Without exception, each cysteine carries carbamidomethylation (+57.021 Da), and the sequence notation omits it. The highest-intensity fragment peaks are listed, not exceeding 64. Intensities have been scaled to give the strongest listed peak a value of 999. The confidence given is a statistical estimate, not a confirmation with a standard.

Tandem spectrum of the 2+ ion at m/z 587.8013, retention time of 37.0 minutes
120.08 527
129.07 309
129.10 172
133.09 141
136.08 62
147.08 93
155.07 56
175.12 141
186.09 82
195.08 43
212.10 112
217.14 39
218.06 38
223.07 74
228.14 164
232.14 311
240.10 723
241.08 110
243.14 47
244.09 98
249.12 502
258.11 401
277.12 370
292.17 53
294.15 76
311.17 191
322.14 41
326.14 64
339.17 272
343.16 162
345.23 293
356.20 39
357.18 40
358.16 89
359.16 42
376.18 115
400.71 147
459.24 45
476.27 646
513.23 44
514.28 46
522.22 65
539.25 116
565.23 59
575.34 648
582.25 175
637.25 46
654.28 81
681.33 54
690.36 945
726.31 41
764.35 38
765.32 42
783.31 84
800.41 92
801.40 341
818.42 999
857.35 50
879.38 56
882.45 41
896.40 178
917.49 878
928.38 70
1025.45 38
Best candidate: EQVQDVMLGR
Est. probability: 0.99
Lower-ranked matches: none close
Modified residues: none
Elemental formula: C48H83N15O17S
Precursor mass error: +5.8 ppm
Explained intensity: 63%
Measured neutral mass: 1173.588 Da
Identified fragments:
* 175.12 = y1+
* 228.14 = internal-QV
* 232.14 = y2+
* 240.10 = b2-H2O+
* 241.08 = b2-NH3+
* 244.09 = internal-QD
* 258.11 = b2+
* 339.17 = b3-H2O+
* 343.16 = internal-VQD
* 345.23 = y3+
* 356.20 = internal-QVQ
* 357.18 = b3+
* 400.71 = y7-H2O++
* 476.27 = y4+
* 575.34 = y5+
* 582.25 = b5-H2O+
* 681.33 = b6-H2O+
* 690.36 = y6+
* 800.41 = y7-H2O+
* 801.40 = y7-NH3+
* 818.42 = y7+
* 917.49 = y8+

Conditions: Source organism: Homo sapiens. Acquired with HCD fragmentation.